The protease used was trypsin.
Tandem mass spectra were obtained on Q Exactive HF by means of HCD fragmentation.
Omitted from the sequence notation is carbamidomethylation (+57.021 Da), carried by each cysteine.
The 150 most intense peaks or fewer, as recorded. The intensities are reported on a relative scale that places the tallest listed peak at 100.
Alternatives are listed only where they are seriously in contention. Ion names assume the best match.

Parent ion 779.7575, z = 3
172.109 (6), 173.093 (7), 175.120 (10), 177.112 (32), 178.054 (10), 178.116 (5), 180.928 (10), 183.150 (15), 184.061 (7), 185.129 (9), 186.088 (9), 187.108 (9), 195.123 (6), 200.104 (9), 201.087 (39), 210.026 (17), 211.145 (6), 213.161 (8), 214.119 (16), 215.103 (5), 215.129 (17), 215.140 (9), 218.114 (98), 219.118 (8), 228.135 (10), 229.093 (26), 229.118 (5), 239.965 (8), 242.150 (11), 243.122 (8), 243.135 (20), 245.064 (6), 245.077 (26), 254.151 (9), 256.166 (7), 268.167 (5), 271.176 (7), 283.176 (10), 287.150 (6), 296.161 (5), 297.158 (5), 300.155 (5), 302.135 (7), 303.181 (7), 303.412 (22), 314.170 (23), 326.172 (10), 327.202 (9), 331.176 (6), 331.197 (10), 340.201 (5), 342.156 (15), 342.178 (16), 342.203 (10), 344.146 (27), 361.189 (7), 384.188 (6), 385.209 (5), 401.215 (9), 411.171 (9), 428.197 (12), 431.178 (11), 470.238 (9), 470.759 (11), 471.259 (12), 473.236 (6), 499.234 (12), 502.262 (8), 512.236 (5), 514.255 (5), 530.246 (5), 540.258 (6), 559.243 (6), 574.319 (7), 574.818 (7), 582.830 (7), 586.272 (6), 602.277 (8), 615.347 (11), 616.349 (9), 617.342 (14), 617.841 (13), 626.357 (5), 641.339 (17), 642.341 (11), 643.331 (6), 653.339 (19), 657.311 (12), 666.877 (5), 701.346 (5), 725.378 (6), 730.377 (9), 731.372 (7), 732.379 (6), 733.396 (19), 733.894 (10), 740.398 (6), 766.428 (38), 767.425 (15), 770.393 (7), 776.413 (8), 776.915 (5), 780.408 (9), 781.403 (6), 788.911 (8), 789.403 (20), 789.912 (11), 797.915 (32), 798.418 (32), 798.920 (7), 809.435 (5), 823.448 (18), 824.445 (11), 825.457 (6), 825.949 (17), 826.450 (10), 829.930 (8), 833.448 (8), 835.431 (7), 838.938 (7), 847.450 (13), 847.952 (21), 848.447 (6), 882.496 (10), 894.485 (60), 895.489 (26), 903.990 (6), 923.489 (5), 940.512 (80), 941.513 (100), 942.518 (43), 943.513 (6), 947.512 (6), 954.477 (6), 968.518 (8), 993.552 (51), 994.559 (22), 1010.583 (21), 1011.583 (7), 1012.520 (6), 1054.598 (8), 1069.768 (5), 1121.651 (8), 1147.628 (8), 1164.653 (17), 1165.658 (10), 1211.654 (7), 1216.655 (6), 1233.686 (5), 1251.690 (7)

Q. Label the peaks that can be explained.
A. 218.114 [y(2)], 331.197 [y(3)], 342.156 [b(3)], 540.258 [b(5)], 653.339 [b(6)], 766.428 [b(7)], 823.448 [b(8)], 894.485 [b(9)], 993.552 [b(10)], 1164.653 [b(11)], 582.830 [b(11)^2+], 1251.690 [b(12)], 733.396 [b(14)^2+], 797.915 [b(15)^2+], 847.450 [b(16)^2+], 903.990 [b(17)^2+], 968.518 [b(18)^2+], 200.104 [y(2)-H2O], 201.087 [y(2)-NH3], 314.170 [y(3)-NH3], 385.209 [y(4)-NH3], 514.255 [y(5)-NH3], 941.513 [y(18)-NH3^2+], 1147.628 [b(11)-NH3], 574.319 [b(11)-NH3^2+], 1233.686 [b(12)-H2O], 617.342 [b(12)-H2O^2+], 666.877 [b(13)-H2O^2+], 788.911 [b(15)-H2O^2+], 789.403 [b(15)-NH3^2+], 838.938 [b(16)-NH3^2+], 185.129 [internal AL], 187.108 [internal SV], 213.161 [internal VI], 215.103 [internal VD], 215.140 [internal TL], 228.135 [internal GAV], 229.118 [internal EV], 242.150 [internal IGA], 243.135 [internal IE], 245.077 [internal DE], 256.166 [internal ALA], 271.176 [internal VK(+43.01)], 302.135 [internal SVD], 342.203 [internal EVI], 344.146 [internal VDE], 431.178 [internal SVDE], 473.236 [internal K(+43.01)SVD], 219.118 [y(2) isotope], 574.818 [b(11)-NH3^2+ isotope], 617.841 [b(12)-H2O^2+ isotope], 733.894 [b(14)^2+ isotope], 767.425 [b(7) isotope], 798.418 [b(15)^2+ isotope], 798.920 [b(15)^2+ 2nd isotope], 824.445 [b(8) isotope], 847.952 [b(16)^2+ isotope], 848.447 [b(16)^2+ 2nd isotope], 895.489 [b(9) isotope], 994.559 [b(10) isotope], 1165.658 [b(11) isotope]

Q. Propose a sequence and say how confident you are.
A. FGHPTLIGAVK(+43.01)SVDEVIEALAQ
Confidence: fairly confident

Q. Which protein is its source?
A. Chlorite dismutase (NITINOP_1797, A0A0S4KWI9), residues 245 to 266.

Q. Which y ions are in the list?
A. y2 and y3.

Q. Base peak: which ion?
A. The ion observed at m/z 941.513 is y(18)-NH3^2+. It represents the last 18 residues (TLIGAVKSVDEVIEALAQ), charge 2+ after loss of ammonia.